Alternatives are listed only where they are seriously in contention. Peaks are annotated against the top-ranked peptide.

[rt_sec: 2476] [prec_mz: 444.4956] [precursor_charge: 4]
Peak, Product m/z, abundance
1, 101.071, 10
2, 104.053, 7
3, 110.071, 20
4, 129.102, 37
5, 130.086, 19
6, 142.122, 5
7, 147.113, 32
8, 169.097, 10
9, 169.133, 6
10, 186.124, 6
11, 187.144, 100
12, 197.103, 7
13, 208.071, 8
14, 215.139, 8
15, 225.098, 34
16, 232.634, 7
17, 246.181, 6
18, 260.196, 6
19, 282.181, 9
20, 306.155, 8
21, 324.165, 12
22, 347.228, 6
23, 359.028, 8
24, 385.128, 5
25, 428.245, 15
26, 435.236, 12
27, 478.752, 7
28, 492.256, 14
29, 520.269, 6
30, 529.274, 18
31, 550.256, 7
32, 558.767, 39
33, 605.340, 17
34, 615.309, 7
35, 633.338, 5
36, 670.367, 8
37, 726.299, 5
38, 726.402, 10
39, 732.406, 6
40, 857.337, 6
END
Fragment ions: imm. H at 110.071 | y1-H2O+ at 129.102 | y1-NH3+ at 130.086 | y1+ at 147.113 | b2-H2O+ at 169.097 | y2+ at 246.181 | int(PAL) at 282.181 | b3-H2O+ at 306.155 | b3+ at 324.165 | y3+ at 347.228 | y7++ at 428.245 | b5+ at 492.256 | y9-H2O++ at 520.269 | y9++ at 529.274 | b6+ at 605.340 | y5+ at 670.367 | y13++ at 726.402
Assignment: VSHPALLSDGKWHTVK (confident, 99%)
PTMs: none
Elemental formula: C81H127N23O22
Monoisotopic mass: 1773.9526 Da
Precursor error: +0.4 ppm
Cleavages seen: 9 of 15
Taxon: Homo sapiens
Measured neutral mass: 1773.953 Da

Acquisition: The sample was prepared from Homo sapiens. Sample details: method: strong cation exchange fractionation; extract: strong cation exchange peptide fraction; fraction: SCX fraction X. The protease used was trypsin. Fragmentation method: HCD.